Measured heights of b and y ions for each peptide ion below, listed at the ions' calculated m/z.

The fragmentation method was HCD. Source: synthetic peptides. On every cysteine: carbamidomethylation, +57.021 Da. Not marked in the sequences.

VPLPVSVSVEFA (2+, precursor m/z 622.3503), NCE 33
1007.58 71 "b10"
878.53 20 "b9"
779.47 28 "b8"
692.43 19 "b7"
593.37 16 "b6"
506.33 15 "b5"
465.23 12 "y4"
407.27 25 "b4"
310.21 6 "b3"
237.12 100 "y2"
197.13 19 "b2"

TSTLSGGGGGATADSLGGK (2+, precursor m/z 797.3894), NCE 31
1304.64 10 "y16"
1191.56 100 "y15"
1104.53 90 "y14"
1047.51 43 "y13"
990.49 31 "y12"
933.46 31 "y11"
876.44 19 "y10"
846.40 7 "b11"
819.42 13 "y9"
748.38 30 "y8"
652.83 5 "y16^2+"
647.34 23 "y7"
596.28 8 "y15^2+"
576.30 26 "y6"
524.26 4 "y13^2+"
490.25 5 "b5"
461.27 37 "y5"
403.22 8 "b4"
374.24 13 "y4"
290.13 31 "b3"
261.16 44 "y3"
204.13 10 "y2"
189.09 11 "b2"
147.11 6 "y1"

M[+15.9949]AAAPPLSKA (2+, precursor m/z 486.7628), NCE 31
825.48 7 "y9"
754.45 17 "y8"
683.41 20 "y7"
668.34 1 "b7"
612.37 100 "y6"
555.26 1 "b6"
515.32 17 "y5"
458.21 2 "b5"
361.15 6 "b4"
306.69 9 "y6^2+"
305.18 9 "y3"
290.12 30 "b3"
219.08 46 "b2"
218.15 9 "y2"

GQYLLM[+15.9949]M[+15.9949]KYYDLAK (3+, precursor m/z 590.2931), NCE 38
1047.52 8 "y8"
900.48 14 "y7"
772.39 29 "y6"
710.86 4 "y11^2+"
654.32 26 "y10^2+"
609.32 19 "y5"
597.78 10 "y9^2+"
524.26 6 "y8^2+"
446.26 14 "y4"
349.15 11 "b3"
331.23 34 "y3"
218.15 44 "y2"
186.09 100 "b2"
147.11 76 "y1"